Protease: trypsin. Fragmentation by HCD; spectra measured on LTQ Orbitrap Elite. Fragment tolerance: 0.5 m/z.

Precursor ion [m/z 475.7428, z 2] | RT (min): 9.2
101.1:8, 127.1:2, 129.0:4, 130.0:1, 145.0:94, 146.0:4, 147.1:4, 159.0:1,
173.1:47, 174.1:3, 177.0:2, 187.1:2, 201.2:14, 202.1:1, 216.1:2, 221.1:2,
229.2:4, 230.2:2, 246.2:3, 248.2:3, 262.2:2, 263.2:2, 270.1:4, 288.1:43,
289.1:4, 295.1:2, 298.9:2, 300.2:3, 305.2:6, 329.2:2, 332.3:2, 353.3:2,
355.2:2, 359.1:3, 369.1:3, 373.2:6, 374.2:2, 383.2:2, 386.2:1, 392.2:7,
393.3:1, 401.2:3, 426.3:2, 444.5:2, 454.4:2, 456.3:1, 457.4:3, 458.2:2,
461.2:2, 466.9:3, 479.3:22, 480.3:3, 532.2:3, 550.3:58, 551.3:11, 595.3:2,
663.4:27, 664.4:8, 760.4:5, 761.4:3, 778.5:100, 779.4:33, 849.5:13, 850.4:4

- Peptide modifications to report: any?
  No, none to report.

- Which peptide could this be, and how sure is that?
  - TADIASSGTK - secure, 99%

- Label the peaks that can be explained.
  129.0 [y1-18]; 145.0 [a2]; 147.1 [y1]; 173.1 [b2]; 248.2 [y2]; 270.1 [b3-18]; 288.1 [b3]; 305.2 [y3]; 332.3 [y7^2]; 373.2 [a4]; 392.2 [y4]; 393.3 [y4+i]; 401.2 [b4]; 461.2 [y5-18]; 466.9 [parent-18^2]; 479.3 [y5]; 480.3 [y5+i]; 532.2 [y6-18]; 550.3 [y6]; 551.3 [y6+i]; 663.4 [y7]; 664.4 [y7+i]; 760.4 [y8-18]; 778.5 [y8]; 779.4 [y8+i]; 849.5 [y9]; 850.4 [y9+i]